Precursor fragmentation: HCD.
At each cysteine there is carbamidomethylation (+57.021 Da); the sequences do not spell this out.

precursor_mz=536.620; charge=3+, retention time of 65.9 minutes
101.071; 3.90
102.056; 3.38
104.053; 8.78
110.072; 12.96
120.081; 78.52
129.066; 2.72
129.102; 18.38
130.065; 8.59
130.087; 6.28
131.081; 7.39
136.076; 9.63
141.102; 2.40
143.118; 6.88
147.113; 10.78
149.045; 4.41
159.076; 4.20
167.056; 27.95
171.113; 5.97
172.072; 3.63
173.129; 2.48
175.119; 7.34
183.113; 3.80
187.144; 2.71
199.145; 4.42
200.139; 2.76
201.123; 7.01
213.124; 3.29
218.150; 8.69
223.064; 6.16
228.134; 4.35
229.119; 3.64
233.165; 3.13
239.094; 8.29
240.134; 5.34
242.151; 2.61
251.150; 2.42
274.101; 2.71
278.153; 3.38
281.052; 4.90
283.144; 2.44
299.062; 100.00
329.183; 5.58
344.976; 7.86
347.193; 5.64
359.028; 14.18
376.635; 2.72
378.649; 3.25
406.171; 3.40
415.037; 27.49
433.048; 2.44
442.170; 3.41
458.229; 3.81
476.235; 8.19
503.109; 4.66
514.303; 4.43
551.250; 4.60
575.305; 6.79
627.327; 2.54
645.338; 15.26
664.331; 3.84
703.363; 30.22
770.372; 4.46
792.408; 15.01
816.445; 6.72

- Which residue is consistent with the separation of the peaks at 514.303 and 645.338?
  Measured gap 131.035 versus residue mass 131.040: a match to methionine (M).

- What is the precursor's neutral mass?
  1606.838 Da, which is the difference m/z − 1.00728 multiplied by 3.

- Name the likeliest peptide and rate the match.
  KQAVSMFLGAVEEAK 99%

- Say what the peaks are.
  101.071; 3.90 imm(Q)
102.056; 3.38 imm(E)
104.053; 8.78 imm(M)
110.072; 12.96 unknown
120.081; 78.52 b2-H2O++
129.066; 2.72 unknown
129.102; 18.38 y1-H2O
130.065; 8.59 unknown
130.087; 6.28 y1-NH3
131.081; 7.39 unknown
136.076; 9.63 unknown
141.102; 2.40 unknown
143.118; 6.88 unknown
147.113; 10.78 y1
149.045; 4.41 unknown
159.076; 4.20 unknown
167.056; 27.95 unknown
171.113; 5.97 unknown
172.072; 3.63 unknown
173.129; 2.48 unknown
175.119; 7.34 unknown
183.113; 3.80 unknown
187.144; 2.71 unknown
199.145; 4.42 unknown
200.139; 2.76 y2-H2O
201.123; 7.01 y2-NH3
213.124; 3.29 unknown
218.150; 8.69 y2
223.064; 6.16 unknown
228.134; 4.35 GAV internal
229.119; 3.64 unknown
233.165; 3.13 unknown
239.094; 8.29 unknown
240.134; 5.34 b2-NH3
242.151; 2.61 LGA internal
251.150; 2.42 unknown
274.101; 2.71 unknown
278.153; 3.38 unknown
281.052; 4.90 unknown
283.144; 2.44 unknown
299.062; 100.00 unknown
329.183; 5.58 y3-H2O
344.976; 7.86 unknown
347.193; 5.64 y3
359.028; 14.18 unknown
376.635; 2.72 unknown
378.649; 3.25 unknown
406.171; 3.40 unknown
415.037; 27.49 unknown
433.048; 2.44 unknown
442.170; 3.41 unknown
458.229; 3.81 y4-H2O
476.235; 8.19 y4
503.109; 4.66 unknown
514.303; 4.43 b5
551.250; 4.60 unknown
575.305; 6.79 y5
627.327; 2.54 b6-H2O
645.338; 15.26 b6
664.331; 3.84 unknown
703.363; 30.22 y7
770.372; 4.46 unknown
792.408; 15.01 b7
816.445; 6.72 y8

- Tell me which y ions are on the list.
  y1, y2, y3, y4, y5, y7 and y8.